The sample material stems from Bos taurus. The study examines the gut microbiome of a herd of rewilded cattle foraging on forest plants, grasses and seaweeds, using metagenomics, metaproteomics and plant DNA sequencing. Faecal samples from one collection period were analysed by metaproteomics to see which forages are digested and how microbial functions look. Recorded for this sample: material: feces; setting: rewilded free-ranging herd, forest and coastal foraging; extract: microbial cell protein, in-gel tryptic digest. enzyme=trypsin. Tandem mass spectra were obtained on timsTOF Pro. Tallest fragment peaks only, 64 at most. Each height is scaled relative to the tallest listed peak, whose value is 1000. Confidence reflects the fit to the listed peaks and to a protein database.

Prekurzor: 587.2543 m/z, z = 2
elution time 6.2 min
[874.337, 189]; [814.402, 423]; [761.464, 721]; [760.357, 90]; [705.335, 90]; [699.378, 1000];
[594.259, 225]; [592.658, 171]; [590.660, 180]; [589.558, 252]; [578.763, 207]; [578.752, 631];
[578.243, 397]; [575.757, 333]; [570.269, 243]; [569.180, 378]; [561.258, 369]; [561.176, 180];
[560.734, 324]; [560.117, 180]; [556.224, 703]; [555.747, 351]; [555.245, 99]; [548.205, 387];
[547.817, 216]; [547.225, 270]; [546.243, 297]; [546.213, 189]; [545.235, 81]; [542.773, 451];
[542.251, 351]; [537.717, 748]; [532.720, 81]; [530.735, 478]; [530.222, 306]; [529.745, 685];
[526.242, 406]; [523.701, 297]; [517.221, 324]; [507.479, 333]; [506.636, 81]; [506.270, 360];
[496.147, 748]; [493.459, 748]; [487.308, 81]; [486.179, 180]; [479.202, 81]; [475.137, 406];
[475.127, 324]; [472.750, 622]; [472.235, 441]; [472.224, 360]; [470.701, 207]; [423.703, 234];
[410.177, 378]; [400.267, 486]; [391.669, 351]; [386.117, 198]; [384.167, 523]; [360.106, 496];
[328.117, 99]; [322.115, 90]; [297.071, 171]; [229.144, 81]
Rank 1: DDEDPDSPKR
Confidence: 99%
Matched intensity: 23% | Bonds covered: 6 of 9 | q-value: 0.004 | Protein match: Cathelicidin-1 (CATHL1, P22226) | Protein's organism: Bos taurus | Termini: one end was not made by the enzyme | Order taken from the database: P5-D6, P8-R10
Peak assignments: 400.267 -> y_3; 487.308 -> y_4; 699.378 -> y_6; 814.402 -> y_7; 472.224 -> y_8^2+; 529.745 -> y_9^2+; 360.106 -> b_3; 475.127 -> b_4; 578.243 -> prec-H2O^2+; 578.752 -> prec-NH3^2+; 328.117 -> int. DPD